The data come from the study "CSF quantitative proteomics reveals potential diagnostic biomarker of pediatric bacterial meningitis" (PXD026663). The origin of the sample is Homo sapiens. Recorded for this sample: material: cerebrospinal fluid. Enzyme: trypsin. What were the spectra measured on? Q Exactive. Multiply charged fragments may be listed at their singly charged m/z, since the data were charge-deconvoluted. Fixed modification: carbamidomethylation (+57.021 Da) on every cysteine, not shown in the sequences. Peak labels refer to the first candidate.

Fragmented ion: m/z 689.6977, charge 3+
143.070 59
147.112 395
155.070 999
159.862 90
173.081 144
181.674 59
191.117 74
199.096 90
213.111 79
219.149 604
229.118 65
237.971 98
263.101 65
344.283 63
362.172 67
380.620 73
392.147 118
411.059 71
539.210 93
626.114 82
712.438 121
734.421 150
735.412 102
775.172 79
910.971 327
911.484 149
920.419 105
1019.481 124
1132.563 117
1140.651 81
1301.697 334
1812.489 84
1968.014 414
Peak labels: 147.112 y1; 712.438 y6; 1301.697 y11; 910.971 y15^2+; 1968.014 y16; 362.172 b3; 219.149 a2; 263.101 int FD; 392.147 int FDE; 539.210 int FDEF
Call: VFDEFKPLVEEPQNLIK with a sodium ion in place of a proton (+21.982 Da) (unlocalised) 40%